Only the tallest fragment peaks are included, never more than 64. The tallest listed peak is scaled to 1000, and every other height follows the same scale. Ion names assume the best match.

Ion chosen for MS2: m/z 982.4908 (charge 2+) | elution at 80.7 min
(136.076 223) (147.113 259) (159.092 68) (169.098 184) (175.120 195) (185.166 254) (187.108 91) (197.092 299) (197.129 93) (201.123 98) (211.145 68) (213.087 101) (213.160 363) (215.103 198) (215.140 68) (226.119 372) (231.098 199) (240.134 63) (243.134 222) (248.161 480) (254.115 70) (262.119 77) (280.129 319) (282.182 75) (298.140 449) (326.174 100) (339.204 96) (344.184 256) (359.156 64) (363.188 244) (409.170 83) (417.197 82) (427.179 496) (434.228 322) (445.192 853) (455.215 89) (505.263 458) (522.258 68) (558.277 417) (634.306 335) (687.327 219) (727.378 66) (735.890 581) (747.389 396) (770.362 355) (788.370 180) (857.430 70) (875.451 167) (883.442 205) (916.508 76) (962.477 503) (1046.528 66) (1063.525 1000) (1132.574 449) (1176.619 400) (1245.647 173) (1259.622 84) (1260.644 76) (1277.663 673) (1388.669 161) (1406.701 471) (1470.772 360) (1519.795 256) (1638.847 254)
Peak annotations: 147.113 y_1, 248.161 y_2, 363.188 y_3, 434.228 y_4, 505.263 y_5, 634.306 y_6, 747.389 y_7, 875.451 y_8, 962.477 y_9, 1063.525 y_10, 1176.619 y_11, 1277.663 y_12, 1406.701 y_13, 1519.795 y_14, 215.103 b_2, 445.192 b_4, 558.277 b_5, 687.327 b_6, 788.370 b_7, 417.197 y_4-NH3, 857.430 y_8-H2O, 1260.644 y_12-NH3, 197.092 b_2-H2O, 298.140 b_3-H2O, 427.179 b_4-H2O, 770.362 b_7-H2O, 883.442 b_8-H2O, 187.108 a_2, 197.129 internal-TL-H2O, 213.087 internal-TE-H2O, 215.140 internal-TL, 231.098 internal-TE, 243.134 internal-EL, 326.174 internal-TEL-H2O, 344.184 internal-TEL, 359.156 internal-AADT
Peptide call: (+42.01)-ATTELETLTSQLEAADTK - highly likely
PTMs: acetylation on the N-terminus; Calculated monoisotopic mass: 1962.9633 Da; Explained intensity: 69%; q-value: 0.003; Order not shown by the fragments: A1-T2, T3-E4

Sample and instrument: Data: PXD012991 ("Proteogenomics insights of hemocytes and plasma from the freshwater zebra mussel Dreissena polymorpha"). Organism: Dreissena polymorpha. The enzyme used for digestion was trypsin. These spectra were measured on Q Exactive.